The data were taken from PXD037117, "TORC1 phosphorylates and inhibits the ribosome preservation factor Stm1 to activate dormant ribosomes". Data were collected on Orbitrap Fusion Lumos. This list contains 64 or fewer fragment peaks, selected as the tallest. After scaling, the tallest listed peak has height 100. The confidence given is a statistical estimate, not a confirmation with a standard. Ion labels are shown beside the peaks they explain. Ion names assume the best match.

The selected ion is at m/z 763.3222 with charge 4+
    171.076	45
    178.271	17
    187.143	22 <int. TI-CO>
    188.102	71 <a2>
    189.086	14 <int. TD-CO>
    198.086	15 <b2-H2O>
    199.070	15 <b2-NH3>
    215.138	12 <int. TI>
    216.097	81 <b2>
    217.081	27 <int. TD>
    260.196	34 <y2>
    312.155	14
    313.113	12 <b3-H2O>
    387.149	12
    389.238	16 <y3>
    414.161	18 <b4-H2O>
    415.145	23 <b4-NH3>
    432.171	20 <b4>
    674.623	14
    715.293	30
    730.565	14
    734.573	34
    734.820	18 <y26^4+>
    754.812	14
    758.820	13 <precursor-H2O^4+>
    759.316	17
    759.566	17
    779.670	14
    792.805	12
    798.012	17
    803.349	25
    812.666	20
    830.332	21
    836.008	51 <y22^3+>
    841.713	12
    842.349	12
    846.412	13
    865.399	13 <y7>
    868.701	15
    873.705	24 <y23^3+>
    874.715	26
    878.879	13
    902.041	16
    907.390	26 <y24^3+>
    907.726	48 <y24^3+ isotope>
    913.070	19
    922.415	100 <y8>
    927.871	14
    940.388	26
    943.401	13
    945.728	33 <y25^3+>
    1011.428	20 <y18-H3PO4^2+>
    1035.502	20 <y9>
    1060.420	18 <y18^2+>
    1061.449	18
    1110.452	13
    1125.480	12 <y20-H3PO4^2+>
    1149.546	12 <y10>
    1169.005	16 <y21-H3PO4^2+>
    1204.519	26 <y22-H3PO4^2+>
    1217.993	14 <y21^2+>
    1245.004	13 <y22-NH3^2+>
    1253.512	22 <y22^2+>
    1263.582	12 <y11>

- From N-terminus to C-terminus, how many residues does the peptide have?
  27 residues in total.

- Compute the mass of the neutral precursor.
  Multiplying (m/z − 1.00728) by 4 gives a neutral mass of 3049.260 Da.

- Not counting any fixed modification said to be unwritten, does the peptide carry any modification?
  Yes, the peptide bears phosphorylation on S16.

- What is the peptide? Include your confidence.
  NTDTIASEVHEGDNHS[Phospho]NNLGSMEEEIK (90%) / NTDTIAS[Phospho]EVHEGDNHSNNLGSMEEEIK (10%)
Same sequence; the site is what is uncertain.